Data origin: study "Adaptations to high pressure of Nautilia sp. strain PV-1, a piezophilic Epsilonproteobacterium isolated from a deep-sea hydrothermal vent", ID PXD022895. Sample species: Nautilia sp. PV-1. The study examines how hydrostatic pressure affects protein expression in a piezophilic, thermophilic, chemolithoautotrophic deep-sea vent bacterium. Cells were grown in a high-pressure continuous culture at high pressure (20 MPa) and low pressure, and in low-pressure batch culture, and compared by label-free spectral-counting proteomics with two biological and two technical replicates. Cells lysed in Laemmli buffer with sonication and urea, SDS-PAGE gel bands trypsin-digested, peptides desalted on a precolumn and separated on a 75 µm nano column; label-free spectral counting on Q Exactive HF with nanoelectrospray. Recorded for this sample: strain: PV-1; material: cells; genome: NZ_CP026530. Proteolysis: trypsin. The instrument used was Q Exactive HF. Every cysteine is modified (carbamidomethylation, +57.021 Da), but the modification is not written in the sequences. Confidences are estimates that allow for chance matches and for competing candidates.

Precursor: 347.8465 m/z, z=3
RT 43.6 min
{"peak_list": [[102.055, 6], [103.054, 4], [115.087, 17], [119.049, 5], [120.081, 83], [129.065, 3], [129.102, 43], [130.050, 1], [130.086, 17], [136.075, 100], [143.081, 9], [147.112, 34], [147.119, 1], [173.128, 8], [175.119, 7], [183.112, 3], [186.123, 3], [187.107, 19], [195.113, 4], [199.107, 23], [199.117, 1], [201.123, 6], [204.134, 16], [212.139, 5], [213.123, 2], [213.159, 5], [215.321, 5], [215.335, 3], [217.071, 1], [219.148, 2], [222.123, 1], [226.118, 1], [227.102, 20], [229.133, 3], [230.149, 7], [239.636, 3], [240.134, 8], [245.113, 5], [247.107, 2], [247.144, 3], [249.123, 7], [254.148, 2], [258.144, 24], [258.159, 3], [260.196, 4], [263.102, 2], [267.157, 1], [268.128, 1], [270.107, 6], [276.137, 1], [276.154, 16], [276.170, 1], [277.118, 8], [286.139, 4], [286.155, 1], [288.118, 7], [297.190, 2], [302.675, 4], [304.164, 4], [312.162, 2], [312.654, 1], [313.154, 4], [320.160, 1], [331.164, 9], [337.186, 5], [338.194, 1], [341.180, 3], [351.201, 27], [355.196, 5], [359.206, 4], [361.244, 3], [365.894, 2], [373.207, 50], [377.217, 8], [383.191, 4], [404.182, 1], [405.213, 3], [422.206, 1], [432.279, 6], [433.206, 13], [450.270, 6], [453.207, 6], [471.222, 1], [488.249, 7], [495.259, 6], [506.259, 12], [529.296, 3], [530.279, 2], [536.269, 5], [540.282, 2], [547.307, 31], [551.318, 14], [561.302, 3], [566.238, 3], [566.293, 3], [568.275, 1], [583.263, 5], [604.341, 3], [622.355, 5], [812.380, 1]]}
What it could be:
#1 TKFEYPEK	secure
Modified residues: none; Theoretical neutral mass: 1040.5179 Da; Precursor error: -0.2 ppm; From protein: Acetolactate synthase (ilvB, B9L9A4); Order not fixed by the main ion series: T1-K2
Matched peaks:
  102.055 E immonium
  120.081 F immonium
  129.102 y1-H2O
  130.086 y1-NH3
  136.075 Y immonium
  147.112 y1
  187.107 y3^2
  199.107 internal PE-CO
  212.139 b2-H2O
  213.123 b2-NH3
  227.102 internal PE
  230.149 b2
  249.123 internal FE-CO
  258.144 y2-H2O
  276.154 y2
  276.170 internal KF
  277.118 internal FE
  355.196 y3-H2O
  359.206 b3-H2O
  373.207 y3
  377.217 b3
  405.213 internal KFE
  488.249 b4-H2O
  506.259 b4
  536.269 y4
  568.275 internal KFEY
  812.380 y6